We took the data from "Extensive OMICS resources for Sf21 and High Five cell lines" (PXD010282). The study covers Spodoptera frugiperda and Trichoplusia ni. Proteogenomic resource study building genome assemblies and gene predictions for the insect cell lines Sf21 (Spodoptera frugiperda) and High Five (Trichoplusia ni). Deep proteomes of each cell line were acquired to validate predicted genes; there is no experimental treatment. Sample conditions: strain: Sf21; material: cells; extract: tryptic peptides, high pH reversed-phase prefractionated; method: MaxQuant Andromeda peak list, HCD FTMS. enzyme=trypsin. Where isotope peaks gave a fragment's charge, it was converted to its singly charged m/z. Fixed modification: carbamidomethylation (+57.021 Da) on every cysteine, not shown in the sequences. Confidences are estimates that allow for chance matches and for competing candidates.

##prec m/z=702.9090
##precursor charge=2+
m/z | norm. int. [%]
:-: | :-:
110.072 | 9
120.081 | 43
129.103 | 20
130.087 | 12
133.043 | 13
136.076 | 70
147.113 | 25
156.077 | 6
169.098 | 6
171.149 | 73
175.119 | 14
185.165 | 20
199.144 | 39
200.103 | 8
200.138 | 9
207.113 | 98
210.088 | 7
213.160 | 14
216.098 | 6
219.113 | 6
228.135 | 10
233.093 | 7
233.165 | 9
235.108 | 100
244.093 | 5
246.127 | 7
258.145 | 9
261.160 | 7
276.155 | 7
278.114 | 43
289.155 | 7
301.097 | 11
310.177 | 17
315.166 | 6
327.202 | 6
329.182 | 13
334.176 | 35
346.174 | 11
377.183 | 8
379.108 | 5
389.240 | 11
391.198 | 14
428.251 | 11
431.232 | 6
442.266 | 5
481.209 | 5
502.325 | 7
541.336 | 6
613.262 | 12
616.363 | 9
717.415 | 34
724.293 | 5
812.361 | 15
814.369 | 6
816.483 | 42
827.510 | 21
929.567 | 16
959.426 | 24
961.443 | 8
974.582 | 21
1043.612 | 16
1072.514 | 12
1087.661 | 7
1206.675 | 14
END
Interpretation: VVYNIVTNLLEK (99%)
Mods: none
Elemental formula: C65H109N15O19
Calculated mass: 1403.8024 Da
Precursor error: +0.7 ppm
Matched intensity: 41%
Bonds covered: 10 of 11
Interpreted peaks: y1-H2O (129.103), y1-NH3 (130.087), Y immonium (136.076), y1 (147.113), a2 (171.149), b2 (199.144), y2-H2O (258.145), y2 (276.155), internal VTN (315.166), internal NIV (327.202), internal TNL (329.182), internal VYN (377.183), y3 (389.240), internal YNI (391.198), internal NIVT (428.251), internal TNLL (442.266), y4 (502.325), y5 (616.363), y6 (717.415), y7 (816.483), y8 (929.567), y9 (1043.612), y10 (1206.675)